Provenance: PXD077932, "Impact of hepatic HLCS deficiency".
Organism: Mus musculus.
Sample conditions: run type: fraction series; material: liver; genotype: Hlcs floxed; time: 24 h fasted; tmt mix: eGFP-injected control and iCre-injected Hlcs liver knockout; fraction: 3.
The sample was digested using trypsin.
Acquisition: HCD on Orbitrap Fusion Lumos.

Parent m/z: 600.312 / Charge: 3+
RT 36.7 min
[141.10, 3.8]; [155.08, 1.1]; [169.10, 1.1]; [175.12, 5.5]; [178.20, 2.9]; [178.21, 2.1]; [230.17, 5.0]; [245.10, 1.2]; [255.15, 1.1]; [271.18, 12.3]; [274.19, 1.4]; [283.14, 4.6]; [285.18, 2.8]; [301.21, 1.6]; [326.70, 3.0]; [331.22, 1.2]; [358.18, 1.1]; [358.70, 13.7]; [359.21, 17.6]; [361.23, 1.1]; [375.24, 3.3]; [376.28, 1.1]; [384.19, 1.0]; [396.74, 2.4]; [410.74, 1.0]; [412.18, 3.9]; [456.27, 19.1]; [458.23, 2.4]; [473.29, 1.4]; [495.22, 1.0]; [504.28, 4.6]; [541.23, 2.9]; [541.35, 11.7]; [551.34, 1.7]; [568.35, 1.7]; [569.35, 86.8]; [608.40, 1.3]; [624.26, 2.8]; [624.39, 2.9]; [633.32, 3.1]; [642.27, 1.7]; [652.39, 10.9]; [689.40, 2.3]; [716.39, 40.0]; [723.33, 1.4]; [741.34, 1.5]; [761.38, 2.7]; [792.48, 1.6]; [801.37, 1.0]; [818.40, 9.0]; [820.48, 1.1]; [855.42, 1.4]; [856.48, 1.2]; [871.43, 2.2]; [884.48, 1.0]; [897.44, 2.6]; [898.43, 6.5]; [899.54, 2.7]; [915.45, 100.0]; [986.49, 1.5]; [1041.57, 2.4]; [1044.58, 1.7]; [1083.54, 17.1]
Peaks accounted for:
m/z 175.12: y1 +R
m/z 274.19: y2 +V
m/z 375.24: y3 +T
m/z 504.28: y4 +E
m/z 633.32: y5 +E
m/z 761.38: y6 +Q
m/z 818.40: y7 +G
m/z 915.45: y8 +P
m/z 458.23: y8^2
m/z 986.49: y9 +A
m/z 1083.54: y10 +P
m/z 359.21: b1 +[TMT6plex]-E
m/z 456.27: b2 +P
m/z 569.35: b3 +I
m/z 716.39: b4 +M[Oxidation]
m/z 884.48: b6 +PA
m/z 801.37: y7-17
m/z 897.44: y8-18
m/z 898.43: y8-17
m/z 551.34: b3-18
m/z 652.39: b4-64
m/z 820.48: b6-64
m/z 331.22: a1
m/z 541.35: a3
m/z 856.48: a6
m/z 141.10: internal PA-28
m/z 155.08: internal PG
m/z 169.10: internal PA
m/z 245.10: internal M[Oxidation]P
m/z 283.14: internal PGQ
m/z 358.18: internal PIM[Oxidation]
m/z 412.18: internal PGQE
m/z 541.23: internal PGQEE
m/z 642.27: internal PGQEET
m/z 230.17: intact tag
Rank 1: [TMT6plex]-EPIM[Oxidation]PAPGQEETVR [secure]
Formula: C74[13C]4H128N19[15N]O26S
Monoisotopic mass: 1797.9134 Da
Bonds covered: 13 of 13
Taxon: Mus musculus
Observed mass: 1797.914 Da